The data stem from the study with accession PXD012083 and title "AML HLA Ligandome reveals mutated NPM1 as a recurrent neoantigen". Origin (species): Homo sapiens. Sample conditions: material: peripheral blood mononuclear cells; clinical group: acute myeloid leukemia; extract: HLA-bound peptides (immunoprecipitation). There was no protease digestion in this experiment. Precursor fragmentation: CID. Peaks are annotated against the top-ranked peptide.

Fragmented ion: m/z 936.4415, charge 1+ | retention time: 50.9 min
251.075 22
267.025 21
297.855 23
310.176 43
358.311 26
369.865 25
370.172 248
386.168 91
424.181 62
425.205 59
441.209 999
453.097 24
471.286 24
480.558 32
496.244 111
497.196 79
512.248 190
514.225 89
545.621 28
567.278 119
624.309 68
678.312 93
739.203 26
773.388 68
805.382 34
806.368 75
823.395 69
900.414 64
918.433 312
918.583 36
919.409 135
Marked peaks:
mz,ion
310.176,y2
370.172,b3
386.168,QAAD internal
424.181,b4-NH3
425.205,y3
441.209,b4
496.244,y4
512.248,b5
567.278,y5
678.312,y6-NH3
805.382,y7-H2O
806.368,y7-NH3
823.395,y7
918.433,precursor-H2O
919.409,precursor-NH3
Ranked matches:
#1 [Acetyl]-AQQAADKY: 99%
Elemental formula: C40H61N11O15; Precursor error: -0.7 ppm; Protein match: Myosin-9 (MYH9, P35579); Position in protein: 2-9; Observed mass: 935.434 Da